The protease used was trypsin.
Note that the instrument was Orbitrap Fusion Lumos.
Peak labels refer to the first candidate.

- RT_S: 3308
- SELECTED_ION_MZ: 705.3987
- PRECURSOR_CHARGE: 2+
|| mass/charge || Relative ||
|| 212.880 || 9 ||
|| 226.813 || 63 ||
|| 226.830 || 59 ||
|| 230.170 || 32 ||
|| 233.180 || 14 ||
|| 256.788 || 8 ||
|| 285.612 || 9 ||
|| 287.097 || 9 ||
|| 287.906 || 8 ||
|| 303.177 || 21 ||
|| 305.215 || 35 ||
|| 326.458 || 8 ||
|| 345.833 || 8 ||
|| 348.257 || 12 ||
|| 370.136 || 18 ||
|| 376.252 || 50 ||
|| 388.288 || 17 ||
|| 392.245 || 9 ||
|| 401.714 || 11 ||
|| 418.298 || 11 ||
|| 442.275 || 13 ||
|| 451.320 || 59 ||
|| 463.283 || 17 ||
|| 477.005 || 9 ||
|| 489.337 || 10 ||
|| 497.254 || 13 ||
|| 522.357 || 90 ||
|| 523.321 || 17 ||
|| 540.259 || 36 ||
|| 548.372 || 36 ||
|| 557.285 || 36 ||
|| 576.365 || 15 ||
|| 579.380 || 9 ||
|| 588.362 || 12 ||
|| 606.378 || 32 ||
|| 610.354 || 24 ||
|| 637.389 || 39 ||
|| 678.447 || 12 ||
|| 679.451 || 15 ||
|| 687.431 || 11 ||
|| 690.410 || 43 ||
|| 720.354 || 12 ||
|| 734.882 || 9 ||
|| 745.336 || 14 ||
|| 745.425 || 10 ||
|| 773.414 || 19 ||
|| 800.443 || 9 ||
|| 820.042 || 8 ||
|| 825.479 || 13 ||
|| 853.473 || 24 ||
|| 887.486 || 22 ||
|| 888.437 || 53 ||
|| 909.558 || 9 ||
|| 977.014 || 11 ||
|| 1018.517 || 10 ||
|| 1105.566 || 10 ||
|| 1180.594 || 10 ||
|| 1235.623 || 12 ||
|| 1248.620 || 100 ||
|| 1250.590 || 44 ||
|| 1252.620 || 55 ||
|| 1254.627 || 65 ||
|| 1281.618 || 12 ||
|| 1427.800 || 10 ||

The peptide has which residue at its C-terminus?
Lysine (K)

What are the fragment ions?
451.320 [y1 +K[+304.2071]], 522.357 [y2 +A], 637.389 [y3 +N[+0.9840]], 800.443 [y4 +Y], 887.486 [y5 +S], 376.252 [b1 +[+304.2071]-A], 523.321 [b2 +F], 610.354 [b3 +S], 773.414 [b4 +Y], 888.437 [b5 +N[+0.9840]], 348.257 [a1], 745.425 [a4], 305.215 [cleaved tag]

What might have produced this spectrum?
[+304.2071]-AFSYN[+0.9840]AK[+304.2071] [firm, 99%]

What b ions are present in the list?
b1, b2, b3, b4 and b5.

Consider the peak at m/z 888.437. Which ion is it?
Ion b5 is the peak at m/z 888.437: the first 5 residues (AFSYN), charge 1+.

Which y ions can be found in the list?
y1, y2, y3, y4 and y5.

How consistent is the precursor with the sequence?
The m/z calculates to 705.3997, so the error is -1.4 ppm.